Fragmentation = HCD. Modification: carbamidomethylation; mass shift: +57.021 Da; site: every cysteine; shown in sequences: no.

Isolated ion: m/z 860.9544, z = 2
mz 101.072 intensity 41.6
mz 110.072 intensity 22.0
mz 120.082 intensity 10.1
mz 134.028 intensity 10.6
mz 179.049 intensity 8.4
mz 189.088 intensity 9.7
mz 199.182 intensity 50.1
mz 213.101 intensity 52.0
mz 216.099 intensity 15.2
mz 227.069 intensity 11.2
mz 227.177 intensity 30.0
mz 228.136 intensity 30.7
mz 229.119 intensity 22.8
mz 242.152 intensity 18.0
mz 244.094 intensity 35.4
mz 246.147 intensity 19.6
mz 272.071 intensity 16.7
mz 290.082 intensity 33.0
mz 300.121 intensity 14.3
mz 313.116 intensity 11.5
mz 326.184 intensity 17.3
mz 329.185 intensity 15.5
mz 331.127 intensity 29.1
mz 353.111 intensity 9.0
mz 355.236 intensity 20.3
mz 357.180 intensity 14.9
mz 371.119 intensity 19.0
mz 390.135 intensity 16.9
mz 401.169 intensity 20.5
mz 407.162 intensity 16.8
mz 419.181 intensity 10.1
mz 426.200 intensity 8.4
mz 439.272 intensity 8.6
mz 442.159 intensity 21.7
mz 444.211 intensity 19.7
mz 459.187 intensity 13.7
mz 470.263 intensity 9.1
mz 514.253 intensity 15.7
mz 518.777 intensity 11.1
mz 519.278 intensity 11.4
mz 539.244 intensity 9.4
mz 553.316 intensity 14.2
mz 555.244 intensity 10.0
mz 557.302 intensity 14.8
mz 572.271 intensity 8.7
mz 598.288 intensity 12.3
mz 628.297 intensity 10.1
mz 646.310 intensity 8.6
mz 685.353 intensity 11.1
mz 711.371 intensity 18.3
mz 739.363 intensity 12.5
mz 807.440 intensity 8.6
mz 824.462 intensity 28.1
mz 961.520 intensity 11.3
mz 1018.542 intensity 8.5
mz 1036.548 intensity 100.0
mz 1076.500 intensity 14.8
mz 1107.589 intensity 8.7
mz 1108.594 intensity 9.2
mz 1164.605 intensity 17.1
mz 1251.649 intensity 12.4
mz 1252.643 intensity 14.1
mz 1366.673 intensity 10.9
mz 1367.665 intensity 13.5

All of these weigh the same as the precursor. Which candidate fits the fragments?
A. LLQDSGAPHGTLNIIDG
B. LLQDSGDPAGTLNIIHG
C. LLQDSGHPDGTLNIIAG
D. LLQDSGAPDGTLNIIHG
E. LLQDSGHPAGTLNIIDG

(D)
Counting the matched b and y ions gives 11 for A, 13 for B, 8 for C, 16 for D and 8 for E.

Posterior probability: 99%
Explained peaks: 1036.548 -> y10, 213.101 -> y2, 199.182 -> a2, 101.072 -> Imm-Q, 244.094 -> int. QD, 228.136 -> int. LN, 227.177 -> b2, 331.127 -> int. QDS, 824.462 -> y8, 110.072 -> Imm-H, 355.236 -> b3, 444.211 -> int. LQDS, 242.152 -> int. LQ, 326.184 -> y3, 1164.605 -> y12, 329.185 -> int. TLN, 216.099 -> int. SGA, 357.180 -> int. LQD, 557.302 -> b5, 553.316 -> y5, 1252.643 -> y13 isotope, 1367.665 -> y14 isotope, 739.363 -> y15-NH3²⁺, 1251.649 -> y13, 598.288 -> int. PDGTLN, 313.116 -> int. QDS-H2O, 519.278 -> y10²⁺ isotope, 685.353 -> b7, 518.777 -> y10²⁺, 1366.673 -> y14, 1108.594 -> y11 isotope, 470.263 -> b4, 1107.589 -> y11, 439.272 -> y4, 807.440 -> y8-NH3, 1018.542 -> y10-H2O